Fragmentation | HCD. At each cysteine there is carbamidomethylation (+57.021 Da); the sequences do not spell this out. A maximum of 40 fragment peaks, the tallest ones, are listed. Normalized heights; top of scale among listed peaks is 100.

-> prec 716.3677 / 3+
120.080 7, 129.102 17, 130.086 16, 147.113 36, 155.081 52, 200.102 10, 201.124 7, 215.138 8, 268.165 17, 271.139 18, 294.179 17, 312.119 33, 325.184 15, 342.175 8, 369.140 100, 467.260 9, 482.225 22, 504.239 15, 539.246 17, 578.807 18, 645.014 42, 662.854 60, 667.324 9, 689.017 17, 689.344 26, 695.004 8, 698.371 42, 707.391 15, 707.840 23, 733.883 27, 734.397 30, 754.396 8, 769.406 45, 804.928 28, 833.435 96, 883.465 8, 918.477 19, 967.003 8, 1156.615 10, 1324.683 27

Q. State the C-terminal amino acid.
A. K, lysine.

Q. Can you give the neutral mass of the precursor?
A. M = (m/z − 1.00728) × 3 = 2146.081 Da.

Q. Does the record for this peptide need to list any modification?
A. Yes, record acetylation on the N-terminus.

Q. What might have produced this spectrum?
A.
- [Acetyl]-GDPGLGAAAAPAPETREHLFK, confident, 99%

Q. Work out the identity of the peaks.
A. y1 = 147.11, y2 = 294.18, y9 = 1156.62, y9^2 = 578.81, y11 = 1324.68, y11^2 = 662.85, y12^2 = 698.37, y13^2 = 733.88, y14^2 = 769.41, y15^2 = 804.93, y16^2 = 833.44, y18^2 = 918.48, y19^2 = 967.00, y19^3 = 645.01, b3 = 312.12, b4 = 369.14, b5 = 482.23, b6 = 539.25, y1-H2O = 129.10, y1-NH3 = 130.09, int. PG = 155.08, int. GAA = 200.10, int. PGL = 268.17, int. GAAA = 271.14, int. PGLG = 325.18, int. PGLGAA = 467.26, imm(F) = 120.08